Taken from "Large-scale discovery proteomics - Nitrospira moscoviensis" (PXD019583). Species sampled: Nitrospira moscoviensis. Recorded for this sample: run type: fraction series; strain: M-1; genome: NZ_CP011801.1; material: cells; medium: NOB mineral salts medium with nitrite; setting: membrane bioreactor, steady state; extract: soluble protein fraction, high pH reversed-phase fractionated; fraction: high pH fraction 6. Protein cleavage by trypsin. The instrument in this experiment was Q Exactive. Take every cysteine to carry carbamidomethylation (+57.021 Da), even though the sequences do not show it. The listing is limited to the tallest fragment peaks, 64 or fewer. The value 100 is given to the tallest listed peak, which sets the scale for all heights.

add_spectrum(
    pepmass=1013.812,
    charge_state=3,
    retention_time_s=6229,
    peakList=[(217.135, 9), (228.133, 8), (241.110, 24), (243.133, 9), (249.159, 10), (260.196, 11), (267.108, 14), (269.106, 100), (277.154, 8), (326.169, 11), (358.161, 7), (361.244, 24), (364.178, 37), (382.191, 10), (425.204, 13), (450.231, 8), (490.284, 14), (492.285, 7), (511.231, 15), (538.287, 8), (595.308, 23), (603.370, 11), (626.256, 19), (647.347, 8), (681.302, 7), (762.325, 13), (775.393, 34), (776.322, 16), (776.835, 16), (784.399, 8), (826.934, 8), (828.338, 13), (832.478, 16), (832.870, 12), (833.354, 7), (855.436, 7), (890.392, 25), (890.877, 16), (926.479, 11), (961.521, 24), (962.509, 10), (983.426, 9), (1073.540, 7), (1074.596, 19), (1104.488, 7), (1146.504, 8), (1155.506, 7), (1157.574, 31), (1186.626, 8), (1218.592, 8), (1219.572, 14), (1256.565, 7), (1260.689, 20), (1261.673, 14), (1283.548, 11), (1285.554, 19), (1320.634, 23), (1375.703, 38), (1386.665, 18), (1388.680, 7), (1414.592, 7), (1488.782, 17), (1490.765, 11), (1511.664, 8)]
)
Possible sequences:
1) HMLEDMAKDVDEHIDWIETQLETIK | confident
Monoisotopic mass: 3038.4365 Da; Matched intensity: 59%; Backbone bonds with an ion: 17 of 24; Source protein: Bacterioferritin (bfrB, A0A0K2G8K8); Protein's organism: Nitrospira moscoviensis; Measured neutral mass: 3038.414 Da; Stretches of unproven order: H1-M2, M6-A7, K8-D11, T19-Q20, I24-K25
Peak annotations: 269.106 (b2), 1375.703 (y11), 364.178 (b3-H2O), 890.392 (b15^2), 241.110 (a2), 961.521 (y8), 361.244 (y3), 1320.634 (y22-H2O^2), 1260.689 (y10), 626.256 (b5), 1285.554 (b11), 1074.596 (y9), 1488.782 (y12), 832.478 (y7), 776.322 (b13^2), 511.231 (b4), 490.284 (y4), 267.108 (int. EH), 828.338 (b7), 832.870 (b14^2), 603.370 (y5), 260.196 (y2), 382.191 (b3), 243.133 (int. LE), 983.426 (b16^2), 1146.504 (b19-NH3^2), 1414.592 (b12), 358.161 (int. LED), 1104.488 (b18^2)